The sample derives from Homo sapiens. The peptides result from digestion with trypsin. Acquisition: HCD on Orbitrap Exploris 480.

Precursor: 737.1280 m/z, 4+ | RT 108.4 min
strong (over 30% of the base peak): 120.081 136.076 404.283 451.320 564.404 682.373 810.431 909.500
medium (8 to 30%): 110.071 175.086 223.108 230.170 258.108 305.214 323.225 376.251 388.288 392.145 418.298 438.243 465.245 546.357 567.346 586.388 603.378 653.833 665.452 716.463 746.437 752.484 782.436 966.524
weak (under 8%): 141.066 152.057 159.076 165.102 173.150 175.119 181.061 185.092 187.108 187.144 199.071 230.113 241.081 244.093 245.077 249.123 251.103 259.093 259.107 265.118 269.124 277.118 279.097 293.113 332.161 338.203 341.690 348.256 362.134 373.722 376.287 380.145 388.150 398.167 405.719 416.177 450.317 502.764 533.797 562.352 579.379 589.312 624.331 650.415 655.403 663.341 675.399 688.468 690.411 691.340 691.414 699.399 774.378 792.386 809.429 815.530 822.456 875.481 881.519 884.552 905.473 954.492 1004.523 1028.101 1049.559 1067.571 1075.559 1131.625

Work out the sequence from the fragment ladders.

The precursor is at m/z 737.1280, its charge is 4+, and its neutral mass is 2944.483 Da.

y series, read from the C-terminus, beginning at water plus a proton (19.018):
y1 451.320: +432.302 = K(+304.21)
y2 564.404: +113.084 = L/I
y3 665.452: +101.048 = T
y4 752.484: +87.032 = S
y5 881.519: +129.035 = E
y7 1131.625: +250.106 = a gap, perhaps S + Y
Gap from the last y ion to MH+: 1813.87 = an unread stretch

b series | from N-terminus | start H+ (1.007):
b1 404.283: +403.276 = V with the terminal +304.21
b2 567.346: +163.063 = Y
b3 682.373: +115.027 = D
b4 810.431: +128.058 = Q
b5 909.500: +99.069 = V
b6 966.524: +57.024 = G
b7 1067.571: +101.047 = T

Joining the ladders at b 1067.571 and y 1131.625: 747.30 = an unread stretch

The steps fix [TMTpro]-VYDQVGT<gap 747.30><gap 250.106>ESTLK[TMTpro], where a mass stands for residues that they leave open. L is written for L/I.

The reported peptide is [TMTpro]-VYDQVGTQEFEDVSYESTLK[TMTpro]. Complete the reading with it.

747.30 = QEFEDV (calculated 747.308)
250.106 = SY (calculated 250.095)
The peptide's calculated mass is 2944.484 Da.

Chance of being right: 99%
Annotation: 451.32 y1 | 564.40 y2 | 665.45 y3 | 752.48 y4 | 881.52 y5 | 1131.63 y7 | 404.28 b1 | 567.35 b2 | 682.37 b3 | 810.43 b4 | 909.50 b5 | 966.52 b6 | 1067.57 b7 | 1049.56 b7-H2O | 376.29 a1 | 782.44 a4 | 141.07 internal GT-H2O | 159.08 internal GT | 187.11 internal VS | 223.11 internal SY-CO | 230.11 internal TQ | 244.09 internal DQ | 245.08 internal ED | 249.12 internal EF-CO | 251.10 internal SY | 258.11 internal QE | 259.11 internal EF-H2O | 265.12 internal YE-CO | 277.12 internal EF | 279.10 internal YD | 293.11 internal YE | 362.13 internal SYE-H2O | 380.15 internal SYE | 392.15 internal FED | 416.18 internal GTQE | 120.08 immonium F | 136.08 immonium Y | 305.21 tag ion